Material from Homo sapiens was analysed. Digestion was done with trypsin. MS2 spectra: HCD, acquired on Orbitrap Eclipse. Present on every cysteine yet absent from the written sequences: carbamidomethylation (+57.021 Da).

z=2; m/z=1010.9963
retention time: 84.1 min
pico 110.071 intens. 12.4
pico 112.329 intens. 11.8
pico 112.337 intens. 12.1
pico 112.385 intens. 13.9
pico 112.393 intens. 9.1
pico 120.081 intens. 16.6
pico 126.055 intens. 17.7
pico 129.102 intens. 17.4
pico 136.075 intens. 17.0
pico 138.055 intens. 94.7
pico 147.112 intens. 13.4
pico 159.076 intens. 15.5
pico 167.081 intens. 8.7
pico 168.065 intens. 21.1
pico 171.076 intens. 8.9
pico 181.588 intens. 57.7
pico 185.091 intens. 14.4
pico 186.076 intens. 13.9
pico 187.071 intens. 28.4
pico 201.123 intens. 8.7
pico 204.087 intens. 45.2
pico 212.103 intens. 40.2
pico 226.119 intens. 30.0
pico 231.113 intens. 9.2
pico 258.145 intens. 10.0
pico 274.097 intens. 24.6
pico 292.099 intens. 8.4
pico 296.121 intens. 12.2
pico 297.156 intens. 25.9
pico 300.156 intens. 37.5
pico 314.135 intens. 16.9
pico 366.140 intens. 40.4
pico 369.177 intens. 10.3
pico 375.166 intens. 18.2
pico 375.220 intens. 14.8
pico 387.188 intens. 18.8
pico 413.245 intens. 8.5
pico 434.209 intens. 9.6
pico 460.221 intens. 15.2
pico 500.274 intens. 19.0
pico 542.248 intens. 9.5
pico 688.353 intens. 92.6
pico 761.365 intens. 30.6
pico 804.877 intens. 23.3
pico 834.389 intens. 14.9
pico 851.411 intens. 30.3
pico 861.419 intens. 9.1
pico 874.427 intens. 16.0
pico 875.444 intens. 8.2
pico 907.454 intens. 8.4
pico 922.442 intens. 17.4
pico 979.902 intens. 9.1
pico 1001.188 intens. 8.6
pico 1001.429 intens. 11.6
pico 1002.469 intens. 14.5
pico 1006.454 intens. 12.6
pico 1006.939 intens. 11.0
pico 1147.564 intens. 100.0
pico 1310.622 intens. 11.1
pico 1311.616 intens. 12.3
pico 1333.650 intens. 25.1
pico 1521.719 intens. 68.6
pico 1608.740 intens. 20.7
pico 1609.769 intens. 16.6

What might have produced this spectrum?
GEILSPNYPQAYPSEVEK (firm)

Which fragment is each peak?
  129.102 y1-H2O
  136.075 Imm-Y
  147.112 y1
  159.076 a2
  167.081 SP-H2O internal
  185.091 SP internal
  187.071 b2
  201.123 LS internal
  212.103 PN internal
  226.119 PQ internal
  258.145 y2-H2O
  296.121 PSE-H2O internal
  297.156 PQA internal
  300.156 b3
  314.135 PSE internal
  375.166 PNY internal
  375.220 y3
  413.245 b4
  460.221 YPQA internal
  500.274 b5
  542.248 PSEVE internal
  688.353 y6
  761.365 y13^2+
  804.877 y14^2+
  834.389 y7-NH3
  851.411 y7
  861.419 y15^2+
  874.427 b8
  922.442 y8
  1002.469 parent-NH3^2+
  1147.564 y10
  1310.622 y11
  1311.616 y11 isotope
  1333.650 b12
  1521.719 y13
  1608.740 y14